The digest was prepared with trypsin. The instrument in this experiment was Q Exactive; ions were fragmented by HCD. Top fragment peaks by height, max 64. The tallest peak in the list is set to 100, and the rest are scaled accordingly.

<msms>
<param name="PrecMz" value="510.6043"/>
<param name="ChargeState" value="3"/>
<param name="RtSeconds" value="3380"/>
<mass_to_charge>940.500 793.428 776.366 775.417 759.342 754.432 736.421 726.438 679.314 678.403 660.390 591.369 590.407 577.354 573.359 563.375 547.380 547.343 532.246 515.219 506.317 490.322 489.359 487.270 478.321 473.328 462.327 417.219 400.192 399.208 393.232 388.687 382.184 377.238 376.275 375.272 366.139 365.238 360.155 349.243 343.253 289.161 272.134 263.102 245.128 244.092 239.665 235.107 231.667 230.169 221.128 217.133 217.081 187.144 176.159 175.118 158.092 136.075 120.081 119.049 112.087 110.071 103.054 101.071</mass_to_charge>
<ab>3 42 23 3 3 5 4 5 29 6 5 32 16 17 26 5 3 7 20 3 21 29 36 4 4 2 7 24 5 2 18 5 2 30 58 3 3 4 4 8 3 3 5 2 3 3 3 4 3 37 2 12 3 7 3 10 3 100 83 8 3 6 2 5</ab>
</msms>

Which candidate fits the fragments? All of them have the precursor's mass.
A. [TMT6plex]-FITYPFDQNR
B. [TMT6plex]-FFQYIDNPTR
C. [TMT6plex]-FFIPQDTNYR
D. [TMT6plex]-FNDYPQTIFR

Answer: A
Count of matched b and y ions: 11 for A, 3 for B, 2 for C and 2 for D.

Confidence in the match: very strong, 99%
Peak annotations: 101.071 -> immonium Q, 112.087 -> immonium R-NH3, 120.081 -> immonium F, 136.075 -> immonium Y, 158.092 -> y1-NH3+, 175.118 -> y1+, 217.133 -> int. PF-CO, 230.169 -> tag ion, 235.107 -> int. FD-CO, 244.092 -> int. DQ, 245.128 -> int. PF, 263.102 -> int. FD, 272.134 -> y2-NH3+, 289.161 -> y2+, 349.243 -> a1+, 360.155 -> int. PFD, 377.238 -> b1+, 388.687 -> y6++, 399.208 -> y3-H2O+, 400.192 -> y3-NH3+, 417.219 -> y3+, 462.327 -> a2+, 490.322 -> b2+, 515.219 -> y4-NH3+, 532.246 -> y4+, 563.375 -> a3+, 573.359 -> b3-H2O+, 591.369 -> b3+, 679.314 -> y5+, 726.438 -> a4+, 736.421 -> b4-H2O+, 754.432 -> b4+, 759.342 -> y6-NH3+, 776.366 -> y6+